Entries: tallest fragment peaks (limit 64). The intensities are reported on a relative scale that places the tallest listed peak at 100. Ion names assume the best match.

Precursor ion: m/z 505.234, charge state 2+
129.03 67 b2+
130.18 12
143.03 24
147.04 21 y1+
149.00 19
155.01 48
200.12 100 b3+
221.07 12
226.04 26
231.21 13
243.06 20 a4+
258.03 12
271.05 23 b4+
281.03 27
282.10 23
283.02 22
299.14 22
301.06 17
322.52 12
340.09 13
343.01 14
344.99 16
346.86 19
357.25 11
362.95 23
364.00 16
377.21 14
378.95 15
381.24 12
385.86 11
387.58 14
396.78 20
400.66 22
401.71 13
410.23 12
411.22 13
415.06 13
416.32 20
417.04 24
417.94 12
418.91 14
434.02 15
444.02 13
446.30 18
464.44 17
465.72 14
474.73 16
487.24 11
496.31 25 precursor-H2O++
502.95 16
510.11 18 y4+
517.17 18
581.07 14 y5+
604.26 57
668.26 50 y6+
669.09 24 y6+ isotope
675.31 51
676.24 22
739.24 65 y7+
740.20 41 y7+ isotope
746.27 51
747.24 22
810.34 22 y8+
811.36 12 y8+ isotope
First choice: AGAAASAM(ox)SEK (99%)
Modifications: oxidation on M8
Chemical formula: C39H68N12O17S
Theoretical neutral mass: 1008.4546 Da
Protein match: VPS35 endosomal protein-sorting factor-like (Vps35l, Q5XI83)

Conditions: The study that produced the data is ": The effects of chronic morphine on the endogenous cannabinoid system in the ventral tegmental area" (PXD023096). Organism(s): Rattus norvegicus. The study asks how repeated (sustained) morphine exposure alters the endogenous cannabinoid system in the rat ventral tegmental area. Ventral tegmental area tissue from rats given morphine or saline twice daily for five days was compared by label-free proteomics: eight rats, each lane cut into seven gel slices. Acquired on Orbitrap Fusion Lumos. Expect fragment mass errors of up to 0.5 m/z.